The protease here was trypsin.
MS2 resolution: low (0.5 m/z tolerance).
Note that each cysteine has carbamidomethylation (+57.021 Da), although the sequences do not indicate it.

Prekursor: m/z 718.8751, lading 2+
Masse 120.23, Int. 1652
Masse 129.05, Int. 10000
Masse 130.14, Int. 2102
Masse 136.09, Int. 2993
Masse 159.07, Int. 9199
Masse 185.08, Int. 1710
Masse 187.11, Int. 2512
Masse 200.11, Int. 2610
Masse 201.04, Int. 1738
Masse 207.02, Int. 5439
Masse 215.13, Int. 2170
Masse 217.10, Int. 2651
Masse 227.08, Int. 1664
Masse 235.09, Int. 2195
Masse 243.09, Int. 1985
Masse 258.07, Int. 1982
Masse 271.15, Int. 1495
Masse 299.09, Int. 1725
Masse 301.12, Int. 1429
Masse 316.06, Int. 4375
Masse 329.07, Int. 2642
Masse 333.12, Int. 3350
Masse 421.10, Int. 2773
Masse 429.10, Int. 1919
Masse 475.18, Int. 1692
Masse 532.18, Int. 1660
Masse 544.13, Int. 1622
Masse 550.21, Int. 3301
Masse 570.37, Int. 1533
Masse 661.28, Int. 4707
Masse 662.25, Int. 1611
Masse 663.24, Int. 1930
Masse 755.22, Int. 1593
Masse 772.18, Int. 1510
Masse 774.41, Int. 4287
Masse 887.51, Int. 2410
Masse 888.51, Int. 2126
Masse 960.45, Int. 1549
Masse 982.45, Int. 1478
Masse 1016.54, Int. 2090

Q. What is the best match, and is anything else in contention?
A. SFWELIGEAAKSV
Reliability: 0.99

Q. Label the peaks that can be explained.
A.
333.12  y3 +KSV
475.18  y5 +AA
661.28  y7 +GE
774.41  y8 +I
887.51  y9 +L
1016.54  y10 +E
235.09  b2 +SF
421.10  b3 +W
550.21  b4 +E
663.24  b5 +L
187.11  y2-18
217.10  b2-18
532.18  b4-18
207.02  a2
159.07  Imm-W
662.25  y7 M+1

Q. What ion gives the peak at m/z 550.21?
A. At m/z 550.21: b4, corresponding to the first 4 residues (SFWE), charge 1+.

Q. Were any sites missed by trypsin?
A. The count is 1, after K11.

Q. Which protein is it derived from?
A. Protein S100-A14 (S100A14, Q9HCY8), residues 83 to 95.

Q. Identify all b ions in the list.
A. b2, b3, b4 and b5.